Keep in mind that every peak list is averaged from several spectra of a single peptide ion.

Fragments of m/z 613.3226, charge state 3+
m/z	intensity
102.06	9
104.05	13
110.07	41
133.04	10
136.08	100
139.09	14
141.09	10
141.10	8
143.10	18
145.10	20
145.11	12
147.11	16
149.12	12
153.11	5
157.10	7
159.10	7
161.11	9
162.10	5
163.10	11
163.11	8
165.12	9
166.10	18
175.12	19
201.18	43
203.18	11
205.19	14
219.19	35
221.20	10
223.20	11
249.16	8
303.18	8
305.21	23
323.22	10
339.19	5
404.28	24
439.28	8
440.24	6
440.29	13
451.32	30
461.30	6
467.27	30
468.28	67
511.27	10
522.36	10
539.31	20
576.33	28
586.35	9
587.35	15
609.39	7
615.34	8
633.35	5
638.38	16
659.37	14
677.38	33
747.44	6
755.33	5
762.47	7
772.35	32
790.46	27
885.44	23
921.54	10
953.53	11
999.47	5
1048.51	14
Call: [iTRAQ8plex]-VGDTLYLC[Carbamidomethyl]TAHQR (high)
Mods: an iTRAQ 8-plex tag on the N-terminus and carbamidomethylation on C8 | Molecular formula: C72[13C]7H128N23[15N]O24S | Theoretical neutral mass: 1836.9459 Da | Explained intensity: 42% | Source protein: Quinoprotein glucose dehydrogenase (gcd, P15877) | Location: 223-235 | Protein's organism: Escherichia coli
Assigned peaks:
110.07  imm(H)
133.04  imm(C(cam))
136.08  imm(Y)
175.12  y1
303.18  y2
305.21  tag ion
404.28  b1
440.24  y3
461.30  b2
511.27  y4
576.33  b3
659.37  b4-H2O
677.38  b4
755.33  y6-NH3
762.47  a5
772.35  y6
790.46  b5
885.44  y7
953.53  b6
1048.51  y8

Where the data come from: Source species: Escherichia coli. The fragmentation method was HCD.